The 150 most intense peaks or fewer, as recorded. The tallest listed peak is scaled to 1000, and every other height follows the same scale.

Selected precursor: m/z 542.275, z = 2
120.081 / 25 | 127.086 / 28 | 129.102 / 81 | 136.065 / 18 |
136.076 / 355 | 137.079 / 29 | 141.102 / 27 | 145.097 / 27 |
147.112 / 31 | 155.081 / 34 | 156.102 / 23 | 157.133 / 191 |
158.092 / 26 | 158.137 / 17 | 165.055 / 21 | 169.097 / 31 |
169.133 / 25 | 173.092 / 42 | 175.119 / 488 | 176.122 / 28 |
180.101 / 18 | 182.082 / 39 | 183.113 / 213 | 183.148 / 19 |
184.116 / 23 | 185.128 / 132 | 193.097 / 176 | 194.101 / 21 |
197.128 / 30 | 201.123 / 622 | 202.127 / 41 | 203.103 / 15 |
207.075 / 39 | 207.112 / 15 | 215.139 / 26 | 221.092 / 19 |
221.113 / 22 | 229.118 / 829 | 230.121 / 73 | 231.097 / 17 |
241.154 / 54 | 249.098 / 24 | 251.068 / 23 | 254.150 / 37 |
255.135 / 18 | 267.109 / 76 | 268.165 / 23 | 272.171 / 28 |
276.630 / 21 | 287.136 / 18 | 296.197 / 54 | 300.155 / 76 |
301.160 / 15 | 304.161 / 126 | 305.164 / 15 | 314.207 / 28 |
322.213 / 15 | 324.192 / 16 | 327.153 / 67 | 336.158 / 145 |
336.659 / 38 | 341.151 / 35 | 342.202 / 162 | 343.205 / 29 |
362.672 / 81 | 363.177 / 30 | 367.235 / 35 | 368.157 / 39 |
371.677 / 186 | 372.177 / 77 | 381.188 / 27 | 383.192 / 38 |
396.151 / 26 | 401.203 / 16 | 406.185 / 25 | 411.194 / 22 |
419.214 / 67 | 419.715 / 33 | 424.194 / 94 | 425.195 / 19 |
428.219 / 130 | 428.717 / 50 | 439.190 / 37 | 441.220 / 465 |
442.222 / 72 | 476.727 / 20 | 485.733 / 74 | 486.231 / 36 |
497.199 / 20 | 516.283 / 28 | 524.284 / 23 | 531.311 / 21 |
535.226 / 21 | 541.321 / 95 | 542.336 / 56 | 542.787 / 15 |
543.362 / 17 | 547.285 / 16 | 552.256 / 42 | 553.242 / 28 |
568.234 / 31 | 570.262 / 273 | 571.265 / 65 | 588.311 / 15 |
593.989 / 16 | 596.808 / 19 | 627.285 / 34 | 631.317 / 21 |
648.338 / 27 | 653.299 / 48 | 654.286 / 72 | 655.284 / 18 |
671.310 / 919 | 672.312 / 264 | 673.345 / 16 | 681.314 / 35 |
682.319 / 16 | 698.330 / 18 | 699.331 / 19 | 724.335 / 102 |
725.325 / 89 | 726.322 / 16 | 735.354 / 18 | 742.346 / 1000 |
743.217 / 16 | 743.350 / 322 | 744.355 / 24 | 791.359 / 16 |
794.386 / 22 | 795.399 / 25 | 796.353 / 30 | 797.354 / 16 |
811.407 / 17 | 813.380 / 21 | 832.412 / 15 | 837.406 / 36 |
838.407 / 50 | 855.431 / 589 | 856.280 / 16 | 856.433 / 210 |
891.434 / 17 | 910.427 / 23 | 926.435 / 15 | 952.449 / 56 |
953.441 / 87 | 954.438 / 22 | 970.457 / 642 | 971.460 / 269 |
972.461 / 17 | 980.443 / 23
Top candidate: IDLATEHER [99%]
PTMs: none
Molecular formula: C45H74N14O17
Monoisotopic mass: 1082.5356 Da
Cleavages seen: 8 of 8
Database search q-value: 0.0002
Protein match: asparagine--tRNA ligase (PTSG_08758, F2UKL7)
Protein positions: 477-485
Fragment assignments:
ion	m/z
int(AT-CO)	145.097
int(AT-H2O)	155.081
int(LA-CO)	157.133
y1-NH3	158.092
int(LA-CO) 13C	158.137
int(AT)	173.092
y1	175.119
y1 13C	176.122
int(LA)	185.128
a2	201.123
a2 13C	202.127
int(TE-CO)	203.103
b2	229.118
b2 13C	230.121
int(TE)	231.097
int(EH-H2O)	249.098
int(EH)	267.109
y4-H2O 2+	276.630
y2-NH3	287.136
int(DLA)	300.155
int(DLA) 13C	301.160
y2	304.161
y2 13C	305.164
a3	314.207
b3-H2O	324.192
y5-H2O 2+	327.153
y5 2+	336.158
y5 2+ 13C	336.659
b3	342.202
b3 13C	343.205
y6-H2O 2+	362.672
y6-H2O 2+ 13C	363.177
int(TEH)	368.157
y6 2+	371.677
y6 2+ 13C	372.177
int(EHE)	396.151
int(DLAT)	401.203
y7-H2O 2+	419.214
y7-H2O 2+ 13C	419.715
y3-NH3	424.194
y3-NH3 13C	425.195
y7 2+	428.219
y7 2+ 13C	428.717
int(ATEH)	439.190
y3	441.220
y3 13C	442.222
y8-H2O 2+	476.727
y8 2+	485.733
y8 2+ 13C	486.231
int(TEHE)	497.199
y4-H2O	552.256
y4	570.262
y4 13C	571.265
y5-H2O	653.299
y5-NH3	654.286
y5-NH3 13C	655.284
y5	671.310
y5 13C	672.312
y6-H2O	724.335
y6-NH3	725.325
y6	742.346
y6 13C	743.350
y6 13C2	744.355
y7-NH3	838.407
y7	855.431
y7 13C	856.433
y8-H2O	952.449
y8	970.457
y8 13C	971.460
y8 13C2	972.461

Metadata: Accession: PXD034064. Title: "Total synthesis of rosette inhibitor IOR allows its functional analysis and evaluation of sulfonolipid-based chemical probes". The study examines the function and protein binding partners of the bacterial sulfonolipid IOR-1A, an inhibitor of rosette formation in the choanoflagellate Salpingoeca rosetta. Synthetic photoaffinity IOR probes were applied to live cells or lysates of S. rosetta and of the bacteria Algoriphagus machipongonensis and Echinicola pacifica. After UV crosslinking, probe-bound proteins were enriched and identified by chemical proteomics. The enzyme used for digestion was trypsin.